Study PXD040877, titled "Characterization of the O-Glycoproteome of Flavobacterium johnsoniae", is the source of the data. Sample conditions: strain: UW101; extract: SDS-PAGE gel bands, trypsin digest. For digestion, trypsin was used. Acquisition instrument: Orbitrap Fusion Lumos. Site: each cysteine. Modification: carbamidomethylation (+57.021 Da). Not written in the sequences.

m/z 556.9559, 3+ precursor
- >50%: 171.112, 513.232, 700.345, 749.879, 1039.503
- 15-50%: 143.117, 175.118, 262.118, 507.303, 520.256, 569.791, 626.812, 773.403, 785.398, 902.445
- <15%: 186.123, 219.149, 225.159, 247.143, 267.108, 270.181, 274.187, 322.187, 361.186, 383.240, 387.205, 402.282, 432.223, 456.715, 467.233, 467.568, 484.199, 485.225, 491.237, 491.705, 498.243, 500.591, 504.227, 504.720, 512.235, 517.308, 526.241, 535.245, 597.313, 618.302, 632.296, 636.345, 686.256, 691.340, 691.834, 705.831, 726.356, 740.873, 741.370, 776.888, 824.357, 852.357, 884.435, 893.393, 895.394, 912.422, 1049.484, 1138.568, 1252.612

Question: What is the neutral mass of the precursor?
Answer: Taking the proton mass 1.00728 off the m/z and then multiplying by 3 gives 1667.846 Da.

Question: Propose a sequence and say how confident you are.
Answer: VAVFNVHEHEGKFR
Confidence: confident

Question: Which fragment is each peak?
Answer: y11²⁺ at 700.345, y12²⁺ at 749.879, y8 at 1039.503, b2 at 171.112, a2 at 143.117, y7 at 902.445, y6 at 773.403, y13²⁺ at 785.398, y10²⁺ at 626.812, y8²⁺ at 520.256, y1 at 175.118, y4 at 507.303, y9²⁺ at 569.791, int(FN) at 262.118, y5 at 636.345, int(VFN) at 361.186, int(VF-CO) at 219.149, y9 at 1138.568, y11-NH3²⁺ at 691.834, y13-NH3²⁺ at 776.888, b3 at 270.181, y10-NH3²⁺ at 618.302, y10 at 1252.612, y12-NH3²⁺ at 741.370, int(HE) at 267.108, y2 at 322.187, y11-H2O²⁺ at 691.340, int(GK) at 186.123, int(VF) at 247.143, y11³⁺+i at 467.568, y12-H2O²⁺ at 740.873, int(FNVH) at 498.243, y11³⁺ at 467.233, y7-H2O at 884.435, int(AVFN) at 432.223, y6²⁺ at 387.205